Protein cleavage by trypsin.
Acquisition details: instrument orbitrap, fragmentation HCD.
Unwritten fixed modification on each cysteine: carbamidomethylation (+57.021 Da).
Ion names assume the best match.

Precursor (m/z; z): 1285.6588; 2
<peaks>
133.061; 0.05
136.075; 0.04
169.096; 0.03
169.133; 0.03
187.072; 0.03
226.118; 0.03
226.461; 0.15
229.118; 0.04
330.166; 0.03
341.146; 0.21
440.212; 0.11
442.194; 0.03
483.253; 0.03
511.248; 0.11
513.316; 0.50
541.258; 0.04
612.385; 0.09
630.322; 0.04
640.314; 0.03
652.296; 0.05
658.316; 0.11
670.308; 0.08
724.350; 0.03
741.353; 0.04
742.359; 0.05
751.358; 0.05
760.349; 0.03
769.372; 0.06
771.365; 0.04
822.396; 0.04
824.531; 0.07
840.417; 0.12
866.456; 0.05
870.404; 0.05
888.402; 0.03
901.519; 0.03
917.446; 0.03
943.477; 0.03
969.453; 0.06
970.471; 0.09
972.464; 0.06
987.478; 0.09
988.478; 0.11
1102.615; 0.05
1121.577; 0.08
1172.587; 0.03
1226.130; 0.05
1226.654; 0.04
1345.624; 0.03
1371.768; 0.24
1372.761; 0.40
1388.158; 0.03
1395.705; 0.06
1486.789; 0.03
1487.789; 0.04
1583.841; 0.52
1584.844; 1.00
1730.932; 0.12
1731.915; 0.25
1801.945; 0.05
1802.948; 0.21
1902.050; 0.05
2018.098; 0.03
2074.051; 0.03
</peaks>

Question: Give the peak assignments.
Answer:
mz,ion
513.316,y5
612.385,y6
824.531,y8
1102.615,y10
1371.768,y13
1486.789,y14
1583.841,y15
1730.932,y16
1801.945,y17
229.118,b2
330.166,b3
670.308,b7
769.372,b8
840.417,b9
987.478,b10
652.296,b7-18
751.358,b8-18
822.396,b9-18
969.453,b10-18
226.118,PAG internal
341.146,PAGD internal
440.212,PAGDV internal
511.248,PAGDVA internal
136.075,immonium Y
988.478,b10 isotope
1487.789,y14 isotope

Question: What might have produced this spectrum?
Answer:
1. VETPAGDVAFPDPTAYDVIVPLGAR | 99%